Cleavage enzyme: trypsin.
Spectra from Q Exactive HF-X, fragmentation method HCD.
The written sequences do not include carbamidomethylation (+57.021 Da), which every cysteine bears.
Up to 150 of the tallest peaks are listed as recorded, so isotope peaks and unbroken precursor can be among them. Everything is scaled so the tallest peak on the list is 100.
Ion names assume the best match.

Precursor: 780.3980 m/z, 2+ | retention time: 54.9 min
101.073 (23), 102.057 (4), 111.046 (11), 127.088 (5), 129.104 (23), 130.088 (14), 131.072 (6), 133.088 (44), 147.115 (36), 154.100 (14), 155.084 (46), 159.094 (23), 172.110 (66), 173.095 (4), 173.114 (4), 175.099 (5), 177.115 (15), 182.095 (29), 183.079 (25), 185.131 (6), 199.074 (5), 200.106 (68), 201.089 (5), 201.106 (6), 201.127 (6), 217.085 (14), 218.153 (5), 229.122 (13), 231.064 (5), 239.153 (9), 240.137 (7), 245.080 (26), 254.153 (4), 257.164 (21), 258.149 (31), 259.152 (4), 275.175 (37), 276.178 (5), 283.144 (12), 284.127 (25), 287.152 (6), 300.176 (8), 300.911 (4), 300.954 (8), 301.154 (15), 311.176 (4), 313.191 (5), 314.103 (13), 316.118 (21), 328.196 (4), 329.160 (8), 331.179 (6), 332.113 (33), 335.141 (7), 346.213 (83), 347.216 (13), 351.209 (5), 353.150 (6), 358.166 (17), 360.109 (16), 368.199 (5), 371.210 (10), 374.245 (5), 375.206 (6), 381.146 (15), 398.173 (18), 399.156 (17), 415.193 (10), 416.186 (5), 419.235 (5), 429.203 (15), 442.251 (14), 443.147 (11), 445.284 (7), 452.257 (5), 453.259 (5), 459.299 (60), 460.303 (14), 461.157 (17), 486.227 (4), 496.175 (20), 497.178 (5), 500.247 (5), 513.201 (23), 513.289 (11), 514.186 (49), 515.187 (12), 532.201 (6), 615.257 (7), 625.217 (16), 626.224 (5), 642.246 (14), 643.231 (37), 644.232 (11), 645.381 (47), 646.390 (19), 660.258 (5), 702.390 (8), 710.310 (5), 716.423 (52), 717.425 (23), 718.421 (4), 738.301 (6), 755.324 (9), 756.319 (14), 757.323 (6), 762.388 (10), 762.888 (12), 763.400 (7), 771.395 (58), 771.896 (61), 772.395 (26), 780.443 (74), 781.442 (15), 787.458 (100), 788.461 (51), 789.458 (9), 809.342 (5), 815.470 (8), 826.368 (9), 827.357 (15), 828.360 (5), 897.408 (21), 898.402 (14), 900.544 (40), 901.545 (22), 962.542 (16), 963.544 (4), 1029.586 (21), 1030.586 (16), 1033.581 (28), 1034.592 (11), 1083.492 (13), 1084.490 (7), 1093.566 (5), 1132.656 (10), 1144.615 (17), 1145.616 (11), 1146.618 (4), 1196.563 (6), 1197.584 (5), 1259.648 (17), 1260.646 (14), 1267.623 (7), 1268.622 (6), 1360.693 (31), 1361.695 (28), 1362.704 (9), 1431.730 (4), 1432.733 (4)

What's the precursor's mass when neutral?
Neutral mass: 1558.781 Da; formula: (m/z − 1.00728) × 2.

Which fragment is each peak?
147.115,y1
275.175,y2
346.213,y3
459.299,y4
645.381,y5
716.423,y6
787.458,y7
900.544,y8
1029.586,y9
1144.615,y10
1259.648,y11
1360.693,y12
1431.730,y13
200.106,b2
301.154,b3
416.186,b4
660.258,b6
129.104,y1-H2O
130.088,y1-NH3
257.164,y2-H2O
258.149,y2-NH3
182.095,b2-H2O
183.079,b2-NH3
283.144,b3-H2O
284.127,b3-NH3
398.173,b4-H2O
399.156,b4-NH3
513.201,b5-H2O
514.186,b5-NH3
642.246,b6-H2O
643.231,b6-NH3
755.324,b7-H2O
756.319,b7-NH3
826.368,b8-H2O
827.357,b8-NH3
897.408,b9-H2O
1083.492,b10-H2O
1267.623,b12-H2O
101.073,a1
172.110,a2
771.395,parent-H2O++
155.084,internal AT-H2O
173.095,internal AT
185.131,internal IA
199.074,internal TD-H2O
217.085,internal TD
231.064,internal DD
245.080,internal DE
300.176,internal WL
313.191,internal LAQ
314.103,internal TDD-H2O
332.113,internal TDD
360.109,internal DDE
371.210,internal AWL
442.251,internal IAAW
461.157,internal TDDE
102.057,immonium E
159.094,immonium W
173.114,a2 13C
259.152,y2-NH3 13C
276.178,y2 13C
347.216,y3 13C
460.303,y4 13C
515.187,b5-NH3 13C
644.232,b6-NH3 13C
646.390,y5 13C
717.425,y6 13C
757.323,b7-NH3 13C
771.896,parent-H2O++ 13C
772.395,parent-H2O++ 13C2
788.461,y7 13C
789.458,y7 13C2
828.360,b8-NH3 13C
901.545,y8 13C
1030.586,y9 13C
1084.490,b10-H2O 13C
1145.616,y10 13C
1146.618,y10 13C2
1260.646,y11 13C
1268.622,b12-H2O 13C
1361.695,y12 13C
1362.704,y12 13C2
1432.733,y13 13C

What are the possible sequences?
QATDDEIAAWLAQK
Estimated probability: 99%
Probable second peptide in the scan: IDEAVAFIQEAGVAK (2+, m/z 780.93): y2 218.153, b2 229.122, b3 358.166, y4 374.245, b4 429.203, y5 445.284, y7 702.390, y8 815.470, y9 962.542, y10 1033.581, y11 1132.656